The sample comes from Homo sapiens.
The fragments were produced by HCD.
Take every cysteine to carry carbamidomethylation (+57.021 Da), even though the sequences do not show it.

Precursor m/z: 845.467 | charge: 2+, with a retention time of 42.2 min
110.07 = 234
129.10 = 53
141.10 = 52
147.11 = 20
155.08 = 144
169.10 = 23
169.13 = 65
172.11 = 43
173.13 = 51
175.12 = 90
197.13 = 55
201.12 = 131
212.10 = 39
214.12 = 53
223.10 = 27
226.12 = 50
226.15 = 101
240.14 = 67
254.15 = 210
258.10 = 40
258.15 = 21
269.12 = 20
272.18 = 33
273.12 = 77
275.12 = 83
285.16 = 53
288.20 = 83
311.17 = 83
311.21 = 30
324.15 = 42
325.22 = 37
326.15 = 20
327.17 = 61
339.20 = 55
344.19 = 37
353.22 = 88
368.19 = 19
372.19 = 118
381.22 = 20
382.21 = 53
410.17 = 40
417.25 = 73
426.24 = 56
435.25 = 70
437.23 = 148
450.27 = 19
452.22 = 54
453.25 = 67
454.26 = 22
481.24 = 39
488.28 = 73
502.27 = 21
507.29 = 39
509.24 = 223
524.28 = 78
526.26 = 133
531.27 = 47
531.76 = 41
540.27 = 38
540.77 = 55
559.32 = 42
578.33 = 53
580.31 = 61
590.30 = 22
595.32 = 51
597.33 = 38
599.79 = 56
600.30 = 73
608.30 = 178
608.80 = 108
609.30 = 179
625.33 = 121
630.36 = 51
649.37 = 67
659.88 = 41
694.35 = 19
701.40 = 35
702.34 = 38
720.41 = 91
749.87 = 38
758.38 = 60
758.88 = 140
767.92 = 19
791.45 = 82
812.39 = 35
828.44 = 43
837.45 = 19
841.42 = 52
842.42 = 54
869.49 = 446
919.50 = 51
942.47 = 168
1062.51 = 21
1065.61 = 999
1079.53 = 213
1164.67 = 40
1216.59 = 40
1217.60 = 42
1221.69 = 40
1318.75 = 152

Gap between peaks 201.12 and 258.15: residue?
Spacing 57.03 -> glycine (G), residue mass 57.02.

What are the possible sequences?
VTGNPGVPVPAAAAAAAQK
Confidence: 0.99

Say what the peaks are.
ion	m/z
y1-H2O	129.10
y1	147.11
a2	173.13
b2	201.12
int. AAA	214.12
b3-H2O	240.14
int. PGV	254.15
b3	258.15
int. GNP	269.12
int. TGN	273.12
int. AAAA	285.16
int. PAAA	311.17
int. GNPG	326.15
int. VPAA	339.20
a4	344.19
int. GVPV	353.22
int. NPGV	368.19
b4	372.19
int. PAAAA	382.21
y4	417.25
y10^2	435.25
int. PGVPV	450.27
b5-NH3	452.22
int. PAAAAA	453.25
y5	488.28
b6-NH3	509.24
b6	526.26
y6	559.32
a7	597.33
b7-NH3	608.30
b7	625.33
y7	630.36
y15^2	659.88
y8	701.40
y10	869.49
y12	1065.61
y13	1164.67
y14	1221.69
y15	1318.75

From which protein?
Muscleblind-like protein 1 (MBNL1, Q9NR56), residues 157 to 175.

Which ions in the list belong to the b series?
b2, b3, b4, b6 and b7.